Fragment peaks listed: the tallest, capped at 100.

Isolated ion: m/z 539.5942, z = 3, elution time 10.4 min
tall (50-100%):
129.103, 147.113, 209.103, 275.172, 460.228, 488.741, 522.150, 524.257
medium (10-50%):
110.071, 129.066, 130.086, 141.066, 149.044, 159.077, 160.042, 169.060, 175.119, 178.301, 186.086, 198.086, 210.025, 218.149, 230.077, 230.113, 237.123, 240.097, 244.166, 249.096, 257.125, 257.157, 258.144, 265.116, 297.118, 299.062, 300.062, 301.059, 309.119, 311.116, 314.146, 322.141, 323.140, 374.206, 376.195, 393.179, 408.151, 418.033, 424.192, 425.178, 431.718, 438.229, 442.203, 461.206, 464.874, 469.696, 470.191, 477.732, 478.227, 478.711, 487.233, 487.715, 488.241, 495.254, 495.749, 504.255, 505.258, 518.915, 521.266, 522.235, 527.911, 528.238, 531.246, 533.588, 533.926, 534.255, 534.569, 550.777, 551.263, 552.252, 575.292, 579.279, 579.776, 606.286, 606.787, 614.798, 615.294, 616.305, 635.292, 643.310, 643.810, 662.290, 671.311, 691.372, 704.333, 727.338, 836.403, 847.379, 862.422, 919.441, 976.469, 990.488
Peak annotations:
147.11  y1 +K
275.17  y2 +Q
505.26  y4 +TE
374.21  y6++ +GK[+57.0215]
862.42  y7 +D
431.72  y7++
919.44  y8 +G
460.23  y8++
976.47  y9 +G
488.74  y9++
524.26  y10++ +A
186.09  b2 +QG
314.15  b3 +Q
442.20  b4 +Q
129.10  y1-H2O
130.09  y1-NH3
258.14  y2-NH3
488.24  y4-NH3
579.28  y11-H2O++
579.78  y11-NH3++
643.31  y12-H2O++
643.81  y12-NH3++
169.06  b2-NH3
297.12  b3-NH3
424.19  b4-H2O
425.18  b4-NH3
552.25  b5-H2O
533.59  precursor-H2O+++
533.93  precursor-NH3+++
230.08  int. GGD
257.13  int. QAG
534.26  precursor-NH3+++ 13C
Best match: QGQQQAGGDGK[+57.0215]TEQK
Estimated probability: 0.45
Other candidates: QGQQQAGGD[+57.0215]GKTEQK (0.25); QGQQQAGGDGKTE[+57.0215]QK (0.05)
Same sequence; the site is what is uncertain.
Observed mass: 1615.761 Da

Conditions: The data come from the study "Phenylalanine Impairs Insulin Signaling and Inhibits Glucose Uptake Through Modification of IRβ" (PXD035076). Sample species: Homo sapiens. The proteins had been digested by trypsin. For these measurements the instrument was Orbitrap Fusion Lumos and fragmentation was done by HCD.